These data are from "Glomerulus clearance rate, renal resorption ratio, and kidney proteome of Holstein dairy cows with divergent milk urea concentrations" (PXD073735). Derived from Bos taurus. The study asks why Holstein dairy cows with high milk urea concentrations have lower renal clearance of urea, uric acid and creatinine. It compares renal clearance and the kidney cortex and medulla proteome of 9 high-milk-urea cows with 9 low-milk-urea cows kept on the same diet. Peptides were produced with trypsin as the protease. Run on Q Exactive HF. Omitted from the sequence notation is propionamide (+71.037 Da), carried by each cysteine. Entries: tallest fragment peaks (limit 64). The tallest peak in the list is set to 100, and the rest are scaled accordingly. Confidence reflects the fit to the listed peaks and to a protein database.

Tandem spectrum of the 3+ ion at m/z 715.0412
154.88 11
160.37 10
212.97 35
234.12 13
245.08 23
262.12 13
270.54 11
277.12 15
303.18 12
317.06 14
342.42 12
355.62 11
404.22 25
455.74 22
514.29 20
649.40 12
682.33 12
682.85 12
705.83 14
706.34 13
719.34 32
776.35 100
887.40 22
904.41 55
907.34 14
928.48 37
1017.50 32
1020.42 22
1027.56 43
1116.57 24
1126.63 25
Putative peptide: KNTAVQAGSAVVLQGGEETQR (good)
Modified residues: none
Molecular formula: C88H151N29O33
Calculated monoisotopic mass: 2142.1029 Da
Share of listed intensity explained: 63%
Protein match: Xaa-Pro dipeptidase (PEPD, A0AAA9U062)
Order not shown by the fragments: K1-A10, G16-E18, Q20-R21
Identified fragments: y(7) = 776.35, y(8) = 904.41, b(11) = 1027.56, b(10) = 928.48, y(9) = 1017.50, y(6) = 719.34, b(12) = 1126.63, y(3) = 404.22, y(10) = 1116.57, b(10)-H2O 2+ = 455.74, y(8)-NH3 = 887.40, b(11) 2+ = 514.29, y(2) = 303.18